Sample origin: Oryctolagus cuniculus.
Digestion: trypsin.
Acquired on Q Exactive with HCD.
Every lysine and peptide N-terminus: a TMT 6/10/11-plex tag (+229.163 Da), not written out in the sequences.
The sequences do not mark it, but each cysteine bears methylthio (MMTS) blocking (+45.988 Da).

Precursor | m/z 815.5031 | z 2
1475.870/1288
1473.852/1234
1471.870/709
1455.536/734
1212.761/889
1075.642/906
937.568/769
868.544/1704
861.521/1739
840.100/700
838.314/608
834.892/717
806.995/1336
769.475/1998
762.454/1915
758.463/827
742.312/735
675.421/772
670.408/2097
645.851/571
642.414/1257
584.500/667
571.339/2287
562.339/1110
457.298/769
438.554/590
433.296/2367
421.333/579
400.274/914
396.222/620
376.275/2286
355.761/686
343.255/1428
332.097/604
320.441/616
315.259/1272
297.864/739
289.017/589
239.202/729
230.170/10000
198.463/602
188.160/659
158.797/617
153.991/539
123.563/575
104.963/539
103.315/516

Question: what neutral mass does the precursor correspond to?
Neutral mass: 1628.992 Da; formula: (m/z − 1.00728) × 2.

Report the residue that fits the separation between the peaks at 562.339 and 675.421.
The gap is 113.082, which matches leucine or isoleucine (L/I), residue mass 113.084.

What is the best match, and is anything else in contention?
LGGNVVVSLEGK (0.99)

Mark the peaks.
m/z 230.170: intact tag
m/z 315.259: a1+
m/z 343.255: b1+
m/z 376.275: y1+
m/z 400.274: b2+
m/z 433.296: y2+
m/z 457.298: b3+
m/z 562.339: y3+
m/z 571.339: b4+
m/z 642.414: a5+
m/z 670.408: b5+
m/z 675.421: y4+
m/z 762.454: y5+
m/z 769.475: b6+
m/z 861.521: y6+
m/z 868.544: b7+
m/z 937.568: b8-H2O+